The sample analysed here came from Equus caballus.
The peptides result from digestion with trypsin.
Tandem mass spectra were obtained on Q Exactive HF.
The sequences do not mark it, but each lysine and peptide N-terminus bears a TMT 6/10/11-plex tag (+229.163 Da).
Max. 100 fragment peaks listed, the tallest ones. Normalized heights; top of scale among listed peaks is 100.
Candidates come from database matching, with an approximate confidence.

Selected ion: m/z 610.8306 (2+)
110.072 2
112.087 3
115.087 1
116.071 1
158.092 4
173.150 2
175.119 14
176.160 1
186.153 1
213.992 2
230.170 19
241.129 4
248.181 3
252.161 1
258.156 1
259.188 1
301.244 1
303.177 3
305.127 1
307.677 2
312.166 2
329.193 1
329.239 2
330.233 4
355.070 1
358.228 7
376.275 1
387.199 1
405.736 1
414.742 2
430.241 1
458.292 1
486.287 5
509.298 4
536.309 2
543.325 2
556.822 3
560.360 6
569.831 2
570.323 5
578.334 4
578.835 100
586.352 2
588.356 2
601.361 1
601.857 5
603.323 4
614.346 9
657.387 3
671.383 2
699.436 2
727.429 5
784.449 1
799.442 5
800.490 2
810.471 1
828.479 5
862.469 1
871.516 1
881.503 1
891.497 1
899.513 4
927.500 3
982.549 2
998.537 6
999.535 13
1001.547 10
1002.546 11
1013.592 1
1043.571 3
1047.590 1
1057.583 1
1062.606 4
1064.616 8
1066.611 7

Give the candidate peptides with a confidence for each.
QQQLTAM[Oxidation]R
Probability: 99%

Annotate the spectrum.
imm R-NH3 112.087, y1-NH3 158.092, y1 175.119, tag ion 230.170, y2-CH4SO 258.156, y2-NH3 305.127, y3-CH4SO 329.193, a1 330.233, b1 358.228, y4-CH4SO 430.241, a2 458.292, b2 486.287, y5-CH4SO 543.325, parent-CH4SO++ 578.835, a3 586.352, b3 614.346, y6-CH4SO 671.383, a4 699.436, b4 727.429, y7-CH4SO 799.442, b5-H2O 810.471, b5 828.479, a6 871.516, b6-H2O 881.503, b6 899.513, b7-CH4SO 982.549

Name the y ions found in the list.
y1.

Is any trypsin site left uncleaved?
No.